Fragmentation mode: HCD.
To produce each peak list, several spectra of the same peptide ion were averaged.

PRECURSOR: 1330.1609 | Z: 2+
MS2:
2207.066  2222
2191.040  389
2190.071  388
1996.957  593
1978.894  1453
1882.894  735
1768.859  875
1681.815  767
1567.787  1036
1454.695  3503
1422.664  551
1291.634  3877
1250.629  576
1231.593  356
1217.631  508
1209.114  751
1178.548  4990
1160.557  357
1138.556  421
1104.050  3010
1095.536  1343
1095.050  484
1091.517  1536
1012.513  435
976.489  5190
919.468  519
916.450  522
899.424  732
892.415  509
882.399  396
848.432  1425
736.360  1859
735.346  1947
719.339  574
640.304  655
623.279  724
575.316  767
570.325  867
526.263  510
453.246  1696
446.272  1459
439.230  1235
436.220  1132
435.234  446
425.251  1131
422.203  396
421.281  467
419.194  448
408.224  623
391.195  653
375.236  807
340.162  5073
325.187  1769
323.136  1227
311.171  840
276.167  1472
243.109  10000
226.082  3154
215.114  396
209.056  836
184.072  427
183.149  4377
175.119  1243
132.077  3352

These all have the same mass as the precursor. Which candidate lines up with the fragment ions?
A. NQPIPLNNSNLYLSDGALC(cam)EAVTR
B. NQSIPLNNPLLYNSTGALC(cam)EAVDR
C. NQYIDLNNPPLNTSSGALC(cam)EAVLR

Option A. b and y ion matches: 24 for A, 6 for B and 3 for C.

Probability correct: 99%
Annotated peaks: 243.109 b2 | 976.489 y9 | 340.162 b3 | 1178.548 y11 | 1291.634 y12 | 1454.695 y13 | 226.082 b2-17 | 1104.050 y20^2 | 2207.066 y20 | 735.346 y6 | 736.360 y6 isotope | 325.187 internal PLN | 453.246 b4 | 1091.517 y10 | 276.167 y2 | 446.272 y4 | 848.432 y7 | 1095.536 y20-17^2 | 175.119 y1 | 439.230 internal PLNN | 323.136 b3-17 | 436.220 b4-17 | 425.251 a4 | 1567.787 y14 | 1768.859 y16 | 375.236 y3 | 575.316 y5 | 1681.815 y15 | 1209.114 y22^2 | 1882.894 y17 | 640.304 internal PLNNSN | 391.195 internal NLY | 1996.957 y18 | 719.339 y13-17^2 | 919.468 y8 | 526.263 internal PLNNS | 421.281 internal PIPL | 435.234 b4-18 | 215.114 a2 | 2191.040 y20-17 isotope | 2190.071 y20-17